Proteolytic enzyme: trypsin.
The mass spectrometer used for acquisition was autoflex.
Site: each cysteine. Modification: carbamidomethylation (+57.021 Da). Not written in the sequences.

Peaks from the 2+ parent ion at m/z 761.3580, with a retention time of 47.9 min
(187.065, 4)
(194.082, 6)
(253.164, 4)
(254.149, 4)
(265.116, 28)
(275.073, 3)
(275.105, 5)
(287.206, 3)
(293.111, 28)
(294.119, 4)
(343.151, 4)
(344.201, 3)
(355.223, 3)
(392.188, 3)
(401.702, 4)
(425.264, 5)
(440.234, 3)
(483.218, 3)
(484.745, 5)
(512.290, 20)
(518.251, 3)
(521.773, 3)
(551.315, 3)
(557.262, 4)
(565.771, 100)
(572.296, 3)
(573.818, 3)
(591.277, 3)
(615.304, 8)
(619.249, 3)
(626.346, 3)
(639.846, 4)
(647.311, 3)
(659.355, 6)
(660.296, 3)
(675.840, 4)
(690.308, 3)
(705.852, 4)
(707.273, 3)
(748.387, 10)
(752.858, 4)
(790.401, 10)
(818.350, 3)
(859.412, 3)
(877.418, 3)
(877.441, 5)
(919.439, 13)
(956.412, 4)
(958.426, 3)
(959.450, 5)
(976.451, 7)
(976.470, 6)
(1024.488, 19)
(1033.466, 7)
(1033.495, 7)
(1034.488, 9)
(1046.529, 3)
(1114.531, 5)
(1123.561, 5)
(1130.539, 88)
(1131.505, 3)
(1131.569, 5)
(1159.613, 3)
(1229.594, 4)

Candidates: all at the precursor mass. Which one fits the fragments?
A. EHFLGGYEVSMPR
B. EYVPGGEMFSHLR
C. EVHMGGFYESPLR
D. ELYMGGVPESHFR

(B)

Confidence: secure
Peak assignments:
int. VPG	254.15
a2	265.12
b2-H2O	275.11
b2	293.11
b3	392.19
y3	425.26
y4	512.29
y10-NH3 2+	557.26
y10 2+	565.77
y11 2+	615.30
int. PGGEMF	619.25
y5	659.36
prec-NH3 2+	752.86
y6	790.40
y7	919.44
y8-NH3	959.45
y8	976.47
y9	1033.50
y10	1130.54
y11	1229.59